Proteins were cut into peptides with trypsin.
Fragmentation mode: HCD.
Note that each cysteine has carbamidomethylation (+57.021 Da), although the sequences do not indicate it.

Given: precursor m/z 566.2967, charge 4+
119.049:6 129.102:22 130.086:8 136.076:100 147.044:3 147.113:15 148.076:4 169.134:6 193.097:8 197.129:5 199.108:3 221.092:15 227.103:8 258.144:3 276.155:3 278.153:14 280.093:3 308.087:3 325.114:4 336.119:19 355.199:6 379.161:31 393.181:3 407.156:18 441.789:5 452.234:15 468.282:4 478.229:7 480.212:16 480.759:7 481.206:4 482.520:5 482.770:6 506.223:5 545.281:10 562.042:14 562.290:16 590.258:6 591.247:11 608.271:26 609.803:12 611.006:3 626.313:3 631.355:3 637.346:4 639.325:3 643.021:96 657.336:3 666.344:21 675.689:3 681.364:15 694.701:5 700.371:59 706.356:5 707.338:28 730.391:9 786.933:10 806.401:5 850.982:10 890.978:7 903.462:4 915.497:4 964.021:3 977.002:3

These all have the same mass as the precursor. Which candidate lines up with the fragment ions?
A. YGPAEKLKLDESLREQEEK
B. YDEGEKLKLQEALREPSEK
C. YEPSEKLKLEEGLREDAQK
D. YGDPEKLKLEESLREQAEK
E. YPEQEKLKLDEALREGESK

The peptide is YGDPEKLKLEESLREQAEK (D). Matches among the b and y ions: 6 for A, 3 for B, 2 for C, 17 for D and 2 for E.

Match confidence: 99%
Ion assignments:
147.113,y(1)
276.155,y(2)
480.759,y(8)(2+)
545.281,y(9)(2+)
609.803,y(10)(2+)
666.344,y(11)(2+)
730.391,y(12)(2+)
786.933,y(13)(2+)
850.982,y(14)(2+)
915.497,y(15)(2+)
964.021,y(16)(2+)
643.021,y(16)(3+)
482.520,y(16)(4+)
681.364,y(17)(3+)
700.371,y(18)(3+)
221.092,b(2)
336.119,b(3)
639.325,b(16)(3+)
129.102,y(1)-H2O
130.086,y(1)-NH3
258.144,y(2)-H2O
657.336,y(11)-H2O(2+)
193.097,a(2)
562.042,parent-NH3(4+)
199.108,internal PE-CO
227.103,internal PE
355.199,internal PEK
468.282,internal PEKL
136.076,Imm-Y
482.770,y(16)(4+) 13C
562.290,parent-NH3(4+) 13C